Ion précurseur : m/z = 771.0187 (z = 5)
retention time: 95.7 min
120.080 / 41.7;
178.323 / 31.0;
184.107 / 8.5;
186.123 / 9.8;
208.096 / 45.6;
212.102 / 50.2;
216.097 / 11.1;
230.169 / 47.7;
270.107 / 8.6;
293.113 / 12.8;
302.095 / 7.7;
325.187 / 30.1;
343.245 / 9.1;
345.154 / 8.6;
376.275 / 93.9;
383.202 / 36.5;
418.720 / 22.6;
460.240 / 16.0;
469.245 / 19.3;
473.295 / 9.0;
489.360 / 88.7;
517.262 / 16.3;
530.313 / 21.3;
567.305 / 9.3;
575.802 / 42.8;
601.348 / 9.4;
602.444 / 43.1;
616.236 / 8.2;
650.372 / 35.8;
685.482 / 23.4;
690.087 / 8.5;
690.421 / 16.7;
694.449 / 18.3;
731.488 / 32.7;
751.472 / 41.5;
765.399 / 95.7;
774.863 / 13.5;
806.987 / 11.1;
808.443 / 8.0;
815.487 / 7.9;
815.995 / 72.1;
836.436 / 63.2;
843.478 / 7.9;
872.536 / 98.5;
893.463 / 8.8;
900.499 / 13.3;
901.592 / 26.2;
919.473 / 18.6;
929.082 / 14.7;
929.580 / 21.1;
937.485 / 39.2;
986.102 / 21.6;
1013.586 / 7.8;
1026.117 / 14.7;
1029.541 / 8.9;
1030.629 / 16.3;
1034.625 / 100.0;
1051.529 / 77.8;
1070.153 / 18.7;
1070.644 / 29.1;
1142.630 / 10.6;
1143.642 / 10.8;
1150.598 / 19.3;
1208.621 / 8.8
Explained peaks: Imm-F (120.080); int. PN-CO (184.107); int. PN (212.102); int. TN (216.097); cleaved tag (230.169); int. PNI (325.187); y1+ (376.275); b4++ (383.202); b5++ (418.720); b6-H2O++ (460.240); b6++ (469.245); y2+ (489.360); b7-H2O++ (517.262); b8++ (575.802); int. ENK(tmt) (601.348); y3+ (602.444); b3+ (650.372); y14+++ (690.087); y14+++ iso1 (690.421); y8++ (694.449); y4+ (731.488); y9++ (751.472); b4+ (765.399); b13-NH3++ (774.863); y10-H2O++ (806.987); a5+ (808.443); y10++ (815.995); b5+ (836.436); y11++ (872.536); y6+ (901.592); b6-H2O+ (919.473); y12++ (929.082); y12++ iso1 (929.580); b6+ (937.485); y13++ (986.102); y14-NH3++ (1026.117); y7+ (1030.629); y14++ (1034.625); b7+ (1051.529); y15++ (1070.153); b8+ (1150.598)
Peptide call: (tmt)-YGK(lac)DATNVGDEGGFAPNILENK(tmt)EGLELLK(tmt)
Confidence: likely
Other contenders: none close
Precursor neutral mass: 3850.057 Da

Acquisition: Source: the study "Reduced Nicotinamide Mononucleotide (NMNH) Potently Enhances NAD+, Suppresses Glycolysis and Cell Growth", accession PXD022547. Source species: Homo sapiens. Protease used: trypsin. Tandem mass spectra were obtained on Orbitrap Fusion Lumos by means of HCD fragmentation.